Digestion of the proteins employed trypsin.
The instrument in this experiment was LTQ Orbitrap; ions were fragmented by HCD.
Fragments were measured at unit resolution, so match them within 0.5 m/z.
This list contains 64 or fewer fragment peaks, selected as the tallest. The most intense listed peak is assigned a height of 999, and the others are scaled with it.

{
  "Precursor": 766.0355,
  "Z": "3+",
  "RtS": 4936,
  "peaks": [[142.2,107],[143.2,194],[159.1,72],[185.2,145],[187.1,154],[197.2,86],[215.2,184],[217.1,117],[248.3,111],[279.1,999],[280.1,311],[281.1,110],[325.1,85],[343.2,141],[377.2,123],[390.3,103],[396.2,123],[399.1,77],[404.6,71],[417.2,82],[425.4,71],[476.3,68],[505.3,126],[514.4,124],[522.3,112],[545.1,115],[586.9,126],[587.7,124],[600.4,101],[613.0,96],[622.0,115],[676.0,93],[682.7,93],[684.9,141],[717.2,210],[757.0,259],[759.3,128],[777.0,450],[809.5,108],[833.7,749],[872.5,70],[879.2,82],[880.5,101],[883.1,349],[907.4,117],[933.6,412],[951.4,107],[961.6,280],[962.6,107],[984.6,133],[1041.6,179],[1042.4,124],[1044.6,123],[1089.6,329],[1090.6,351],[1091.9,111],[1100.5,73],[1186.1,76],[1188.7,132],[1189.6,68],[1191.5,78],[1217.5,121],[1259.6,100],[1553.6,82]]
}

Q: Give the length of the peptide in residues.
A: Peptide length = 21 residues.

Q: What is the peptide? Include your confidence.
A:
  LTDTTVLGC[+57.0215]SGFHGDC[+57.0215]LTLTK, very high

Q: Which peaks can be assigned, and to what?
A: 187.1 [a2] | 197.2 [b2-H2O] | 215.2 [b2] | 248.3 [y2] | 343.2 [y3-H2O] | 417.2 [y11(3+)] | 514.4 [b5-H2O] | 777.0 [y14(2+)] | 833.7 [y15(2+)] | 883.1 [y16(2+)] | 907.4 [y8] | 933.6 [y17(2+)] | 961.6 [b9] | 962.6 [b9 M+1] | 1041.6 [y19(2+)] | 1044.6 [y9] | 1091.9 [y20(2+)] | 1191.5 [y10]

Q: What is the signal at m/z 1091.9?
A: m/z: 1091.9 | Ion: y20(2+) | Description: the last 20 residues (TDTTVLGCSGFHGDCLTLTK), charge 2+